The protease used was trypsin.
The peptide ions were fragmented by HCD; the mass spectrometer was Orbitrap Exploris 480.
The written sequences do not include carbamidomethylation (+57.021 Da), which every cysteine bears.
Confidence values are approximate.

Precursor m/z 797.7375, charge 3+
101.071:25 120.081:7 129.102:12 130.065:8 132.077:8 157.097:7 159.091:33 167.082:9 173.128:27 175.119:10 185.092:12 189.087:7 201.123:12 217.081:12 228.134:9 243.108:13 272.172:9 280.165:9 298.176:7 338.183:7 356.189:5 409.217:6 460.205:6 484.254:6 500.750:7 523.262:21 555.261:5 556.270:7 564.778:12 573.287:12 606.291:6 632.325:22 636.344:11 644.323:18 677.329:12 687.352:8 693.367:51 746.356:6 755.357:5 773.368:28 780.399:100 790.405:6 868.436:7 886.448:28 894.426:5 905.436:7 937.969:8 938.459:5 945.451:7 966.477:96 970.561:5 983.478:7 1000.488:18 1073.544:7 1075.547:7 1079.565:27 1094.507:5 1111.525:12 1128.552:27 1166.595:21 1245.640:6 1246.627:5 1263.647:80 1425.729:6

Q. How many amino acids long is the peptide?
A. 21 amino acid residues.

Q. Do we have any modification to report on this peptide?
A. Nope.

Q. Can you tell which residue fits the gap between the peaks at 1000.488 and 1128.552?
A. The difference is 128.064, which corresponds to glutamine (Q), residue mass 128.059.

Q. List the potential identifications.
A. TDDKLAELNQPSLWSGINAYR
Certainty: 99%

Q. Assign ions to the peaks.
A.
mz,ion
175.119,y1+
338.183,y2+
409.217,y3+
523.262,y4+
636.344,y5+
693.367,y6+
780.399,y7+
966.477,y8+
1079.565,y9+
1166.595,y10+
1263.647,y11+
632.325,y11++
217.081,b2+
460.205,b4+
573.287,b5+
644.323,b6+
773.368,b7+
886.448,b8+
1000.488,b9+
500.750,b9++
1128.552,b10+
564.778,b10++
1425.729,b13+
1245.640,y11-H2O+
1246.627,y11-NH3+
687.352,y12-H2O++
755.357,b7-H2O+
868.436,b8-H2O+
983.478,b9-NH3+
1111.525,b10-NH3+
189.087,a2+
157.097,int PS-CO
167.082,int PS-H2O
185.092,int PS
228.134,int LN
243.108,int NQ
280.165,int PSL-H2O
298.176,int PSL
484.254,int PSLW
101.071,imm. Q
159.091,imm. W
Probably mixed in: ISTSEEVAQVGTISANGDKQVGLDIAEAMQK [z=4] - b2+ 201.123, y5+ 606.291, y6+ 677.329, b7+ 746.356, y8+ 905.436, b9+ 945.451, y10+ 1075.547